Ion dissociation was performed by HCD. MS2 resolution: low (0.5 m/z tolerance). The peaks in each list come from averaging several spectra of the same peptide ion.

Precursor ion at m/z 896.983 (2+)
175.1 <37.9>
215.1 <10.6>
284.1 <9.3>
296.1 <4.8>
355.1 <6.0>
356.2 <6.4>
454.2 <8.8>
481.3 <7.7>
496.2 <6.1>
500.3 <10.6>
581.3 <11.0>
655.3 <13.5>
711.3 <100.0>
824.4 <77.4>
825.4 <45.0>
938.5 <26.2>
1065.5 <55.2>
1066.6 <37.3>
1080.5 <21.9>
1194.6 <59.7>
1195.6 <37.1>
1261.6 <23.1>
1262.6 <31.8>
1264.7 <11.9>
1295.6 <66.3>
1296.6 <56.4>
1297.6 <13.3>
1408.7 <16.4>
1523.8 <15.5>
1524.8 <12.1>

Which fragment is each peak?
y1 +R: 175.1
y6: 711.3
y7 +L: 824.4
y9 +QI: 1065.5
y10 +E: 1194.6
y11 +T: 1295.6
y12 +L: 1408.7
y13 +D: 1523.8
b5-NH3: 481.3
b6-H2O: 581.3
y7 isotope: 825.4
y9 isotope: 1066.6
y10 isotope: 1195.6
y11 isotope: 1296.6
y13 isotope: 1524.8

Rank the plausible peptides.
GVLDLTEQILGQFGFR
Estimated probability: 99%

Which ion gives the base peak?
The peak at m/z 711.3 is y6: the last 6 residues (GQFGFR), charge 1+.

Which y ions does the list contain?
y1, y6, y7, y9, y10, y11, y12 and y13.

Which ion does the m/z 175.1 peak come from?
What appears at m/z 175.1 is y1, namely the last residue (R), charge 1+.